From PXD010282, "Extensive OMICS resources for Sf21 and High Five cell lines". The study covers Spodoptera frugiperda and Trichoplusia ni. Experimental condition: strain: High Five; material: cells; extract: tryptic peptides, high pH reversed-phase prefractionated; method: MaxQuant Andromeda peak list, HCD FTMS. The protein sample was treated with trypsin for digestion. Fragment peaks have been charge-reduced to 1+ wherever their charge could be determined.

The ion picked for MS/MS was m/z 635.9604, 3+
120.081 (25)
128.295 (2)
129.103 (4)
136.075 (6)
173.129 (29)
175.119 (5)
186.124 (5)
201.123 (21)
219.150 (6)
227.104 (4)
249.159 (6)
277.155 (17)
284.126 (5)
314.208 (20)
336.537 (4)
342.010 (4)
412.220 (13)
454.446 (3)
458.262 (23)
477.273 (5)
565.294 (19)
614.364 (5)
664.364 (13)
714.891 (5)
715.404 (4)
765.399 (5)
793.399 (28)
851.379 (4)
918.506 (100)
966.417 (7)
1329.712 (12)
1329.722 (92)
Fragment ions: imm. F (120.081), y1-18 (129.103), imm. Y (136.075), y4 (458.262), b5 (565.294), b6 (664.364), b7 (793.399), y7 (851.379), y8 (966.417)
Match: RGFGFVEFDDYDPVDK, highly likely, 90%
Molecular formula: C88H120N20O28
Calculated monoisotopic mass: 1904.8581 Da
Error: +0.7 ppm
Bonds covered: 6 of 15
Observed mass: 1904.859 Da